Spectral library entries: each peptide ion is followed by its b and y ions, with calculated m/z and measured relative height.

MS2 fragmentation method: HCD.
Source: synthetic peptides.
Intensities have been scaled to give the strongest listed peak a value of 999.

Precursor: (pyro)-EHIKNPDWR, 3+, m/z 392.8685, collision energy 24
(287.143 999) (y4^2), (361.198 849) (y2), (249.098 769) (b2),
(573.278 599) (y4), (408.212 470) (y6^2), (408.704 420) (b7^2),
(464.754 260) (y7^2), (362.182 250) (b3), (476.225 230) (y3),
(604.320 220) (b5), (302.664 170) (b5^2), (687.321 150) (y5),
(490.277 140) (b4), (175.119 50) (y1), (344.164 50) (y5^2)

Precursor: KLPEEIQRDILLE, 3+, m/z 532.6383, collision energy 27
(668.385 999) (b11^2), (148.060 619) (y1), (611.843 460) (b10^2),
(724.927 380) (b12^2), (261.145 270) (y2), (555.301 120) (b9^2),
(242.186 50) (b2), (597.324 20) (b5)

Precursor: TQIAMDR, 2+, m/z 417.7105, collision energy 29
(605.308 999) (y5), (492.223 599) (y4), (230.114 519) (b2),
(175.119 340) (y1), (421.186 130) (y3), (290.146 60) (y2),
(733.366 40) (y6), (343.198 20) (b3)

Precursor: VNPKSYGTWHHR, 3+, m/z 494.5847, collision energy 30
(691.839 999) (y11^2), (449.237 369) (y3), (312.178 282) (y2),
(175.119 217) (y1), (522.244 196) (y8^2), (225.122 174) (y3^2),
(635.316 174) (y4), (1043.481 152) (y8), (634.818 87) (y10^2),
(793.385 87) (y6), (318.162 65) (y4^2), (439.266 65) (b4),
(586.291 65) (y9^2), (847.431 65) (b8), (956.449 65) (y7),
(368.686 43) (y5^2), (478.728 43) (y7^2), (397.196 22) (y6^2),
(736.364 22) (y5), (1033.510 22) (b9)

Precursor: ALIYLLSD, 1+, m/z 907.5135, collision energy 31
(461.276 999) (b4), (298.213 949) (b3), (574.360 390) (b5),
(185.128 240) (b2), (221.077 80) (y2), (334.161 80) (y3),
(687.444 40) (b6), (610.308 30) (y5), (447.245 20) (y4)

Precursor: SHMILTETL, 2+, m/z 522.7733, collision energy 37
(356.139 999) (b3), (225.098 669) (b2), (469.223 529) (b4),
(132.102 450) (y1), (233.150 300) (y2), (582.307 190) (b5),
(683.354 60) (b6), (812.397 40) (b7)

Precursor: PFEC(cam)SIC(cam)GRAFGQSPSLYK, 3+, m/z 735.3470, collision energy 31
(735.862 999) (y13^2), (980.456 809) (y17^2), (915.935 500) (y16^2),
(245.128 404) (b2), (1053.990 357) (y18^2), (310.176 285) (y2),
(835.920 285) (y15^2), (374.171 238) (b3), (147.113 166) (y1),
(607.345 166) (y5), (792.404 143) (y14^2), (655.846 95) (y12^2),
(694.377 95) (y6), (799.348 95) (b14^2), (879.457 95) (y8),
(891.390 95) (b16^2), (423.260 24) (y3), (510.292 24) (y4),
(534.202 24) (b4)

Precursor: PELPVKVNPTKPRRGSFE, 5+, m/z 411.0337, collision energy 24
(424.722 999) (y7^2), (392.216 749) (y10^3), (505.951 749) (y13^3),
(571.325 749) (y15^3), (340.187 500) (b3), (488.770 500) (y8^2),
(227.103 250) (b2), (437.239 250) (b4), (439.261 250) (b8^2),
(539.294 250) (y9^2)

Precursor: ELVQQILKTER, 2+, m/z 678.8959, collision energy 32
(1015.589 999) (y8), (887.531 859) (y7), (646.388 739) (y5),
(243.134 729) (b2), (759.472 709) (y6), (557.833 430) (y9^2),
(533.304 410) (y4), (1114.658 390) (y9), (405.209 310) (y3),
(175.119 200) (y1), (508.298 200) (y8^2), (342.202 120) (b3),
(614.375 110) (y10^2), (598.320 100) (b5), (444.269 80) (y7^2),
(304.162 70) (y2), (470.261 70) (b4), (711.404 50) (b6),
(824.488 20) (b7), (1182.673 20) (b10), (1053.630 10) (b9)